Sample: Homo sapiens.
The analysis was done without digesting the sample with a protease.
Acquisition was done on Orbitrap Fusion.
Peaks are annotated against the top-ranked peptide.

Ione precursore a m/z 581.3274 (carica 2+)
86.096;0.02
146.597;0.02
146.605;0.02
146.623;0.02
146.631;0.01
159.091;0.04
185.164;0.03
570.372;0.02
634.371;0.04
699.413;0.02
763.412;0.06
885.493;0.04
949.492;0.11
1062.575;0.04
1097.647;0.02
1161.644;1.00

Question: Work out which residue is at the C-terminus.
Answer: Methionine, i.e. M.

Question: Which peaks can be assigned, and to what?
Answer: 634.371: y5, 763.412: y6 +E, 949.492: y7 +W, 1062.575: y8 +L, 570.372: y5-CH4SO, 699.413: y6-CH4SO, 885.493: y7-CH4SO, 185.164: a2, 1161.644: parent, 86.096: imm(L/I), 159.091: imm(W)

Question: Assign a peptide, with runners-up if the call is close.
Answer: VLWEALRKM(ox) [firm, 99%]

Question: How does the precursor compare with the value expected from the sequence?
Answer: The computed m/z is 581.3261; the error is therefore +2.3 ppm.

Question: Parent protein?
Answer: Melanoma-associated antigen D1 (MAGED1, Q9Y5V3), residues 581 to 589; number of other genes with the same peptide: 1.